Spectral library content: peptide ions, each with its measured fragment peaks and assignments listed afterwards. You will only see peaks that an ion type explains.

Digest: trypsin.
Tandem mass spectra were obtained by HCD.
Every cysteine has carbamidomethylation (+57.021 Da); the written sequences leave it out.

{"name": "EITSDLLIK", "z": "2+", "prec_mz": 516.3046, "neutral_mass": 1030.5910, "peak_mz": [215.139, 789.475, 147.114, 688.425, 326.173, 417.199, 260.198, 129.103, 601.392, 130.087, 429.237, 486.367, 304.115, 225.125, 528.234, 243.133, 342.202], "rel": [100, 70, 40, 35, 24, 23, 21, 21, 19, 17, 16, 15, 12, 9, 9, 9, 8], "ion": ["a2", "y7", "y1", "y6", "b3-H2O", "internal ITSD", "y2", "y1-H2O", "y5", "y1-NH3", "internal SDLL", "y4", "internal TSD", "b2-H2O", "b5-H2O", "b2", "internal DLL"]}
P(correct): 99%

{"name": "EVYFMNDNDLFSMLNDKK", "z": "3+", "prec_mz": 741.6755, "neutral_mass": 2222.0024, "peak_mz": [201.124, 229.118, 982.513, 835.431, 504.281, 617.362, 842.897, 777.371, 275.209, 1095.574, 374.171, 1324.662, 211.107, 916.418, 834.389, 521.238], "rel": [100, 61, 42, 32, 20, 18, 18, 18, 18, 15, 15, 14, 14, 14, 13, 13], "ion": ["a2", "b2", "y8", "y7", "y4", "y5", "y14^2+", "y13^2+", "y2", "y9", "b3-H2O", "y11", "b2-H2O", "y15^2+", "y14-NH3^2+", "b4-H2O"]}
P(correct): 99%

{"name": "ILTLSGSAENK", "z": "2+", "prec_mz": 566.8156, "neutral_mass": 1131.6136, "peak_mz": [199.181, 129.102, 906.453, 692.321, 147.113, 227.177, 261.156, 130.086, 805.403, 605.288, 548.265, 216.097, 310.211, 258.145, 328.222, 244.128, 501.267, 1019.542], "rel": [100, 79, 77, 68, 68, 54, 33, 32, 32, 24, 22, 20, 18, 15, 14, 11, 11, 10], "ion": ["a2", "y1-H2O", "y9", "y7", "y1", "b2", "y2", "y1-NH3", "y8", "y6", "y5", "internal GSA", "b3-H2O", "internal LSG", "b3", "y2-NH3", "y10-H2O^2+", "y10"]}
P(correct): 99%